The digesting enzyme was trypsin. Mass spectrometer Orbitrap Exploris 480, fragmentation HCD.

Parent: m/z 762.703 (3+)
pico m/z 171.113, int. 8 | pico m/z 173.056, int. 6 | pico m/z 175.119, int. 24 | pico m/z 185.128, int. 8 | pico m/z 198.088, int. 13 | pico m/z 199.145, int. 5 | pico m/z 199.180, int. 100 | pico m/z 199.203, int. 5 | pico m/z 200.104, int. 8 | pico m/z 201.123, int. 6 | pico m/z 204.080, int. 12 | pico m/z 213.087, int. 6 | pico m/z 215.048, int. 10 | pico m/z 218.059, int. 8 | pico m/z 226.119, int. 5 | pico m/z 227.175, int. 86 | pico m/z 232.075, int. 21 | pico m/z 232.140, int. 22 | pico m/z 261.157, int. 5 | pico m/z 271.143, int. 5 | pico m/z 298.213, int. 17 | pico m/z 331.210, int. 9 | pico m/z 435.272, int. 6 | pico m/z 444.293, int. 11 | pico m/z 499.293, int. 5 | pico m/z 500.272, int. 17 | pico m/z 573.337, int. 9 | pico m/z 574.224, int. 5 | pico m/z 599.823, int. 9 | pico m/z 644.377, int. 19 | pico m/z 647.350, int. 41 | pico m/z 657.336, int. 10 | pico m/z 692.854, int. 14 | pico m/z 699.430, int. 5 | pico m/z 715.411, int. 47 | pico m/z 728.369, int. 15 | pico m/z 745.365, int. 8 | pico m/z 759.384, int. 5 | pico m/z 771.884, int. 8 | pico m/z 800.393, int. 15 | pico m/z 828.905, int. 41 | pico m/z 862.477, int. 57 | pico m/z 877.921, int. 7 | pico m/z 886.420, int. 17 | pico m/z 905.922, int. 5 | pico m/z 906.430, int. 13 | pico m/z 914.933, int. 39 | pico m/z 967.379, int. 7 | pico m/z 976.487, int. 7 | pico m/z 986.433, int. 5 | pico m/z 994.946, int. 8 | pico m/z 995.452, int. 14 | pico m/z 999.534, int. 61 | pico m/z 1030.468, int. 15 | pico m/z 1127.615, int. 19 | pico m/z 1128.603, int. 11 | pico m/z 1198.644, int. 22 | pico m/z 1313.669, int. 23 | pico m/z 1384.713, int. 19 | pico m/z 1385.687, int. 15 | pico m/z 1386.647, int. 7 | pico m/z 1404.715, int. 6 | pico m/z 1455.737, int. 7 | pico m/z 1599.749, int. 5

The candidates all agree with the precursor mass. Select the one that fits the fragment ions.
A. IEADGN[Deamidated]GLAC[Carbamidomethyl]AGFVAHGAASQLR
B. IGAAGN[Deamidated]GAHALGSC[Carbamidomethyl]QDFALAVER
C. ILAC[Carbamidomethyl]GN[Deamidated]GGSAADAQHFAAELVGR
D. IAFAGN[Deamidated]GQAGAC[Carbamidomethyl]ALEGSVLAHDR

Selected: C, ILAC[Carbamidomethyl]GN[Deamidated]GGSAADAQHFAAELVGR. Ion types: b and y; matched: 1 for A, 2 for B, 28 for C and 2 for D.

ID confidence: 99%
Ions assigned:
173.06  int GN[Deamidated]
175.12  y1
185.13  int LA
199.18  a2
200.10  int AQ
204.08  int AC[Carbamidomethyl]-CO
218.06  int C[Carbamidomethyl]G
227.18  b2
232.08  int AC[Carbamidomethyl]
232.14  y2
298.21  b3
331.21  y3
444.29  y4
500.27  y9^2
573.34  y5
599.82  y11^2
644.38  y6
657.34  y12^2
692.85  y13^2
715.41  y7
728.37  y14^2
771.88  y15^2
800.39  y16^2
828.91  y17^2
862.48  y8
877.92  y18-NH3^2
886.42  y18^2
905.92  y19-H2O^2
906.43  y19-NH3^2
914.93  y19^2
986.43  y20-NH3^2
994.95  y20^2
995.45  y20^2 M+1
999.53  y9
1030.47  y21^2
1127.62  y10
1198.64  y11
1313.67  y12
1384.71  y13
1455.74  y14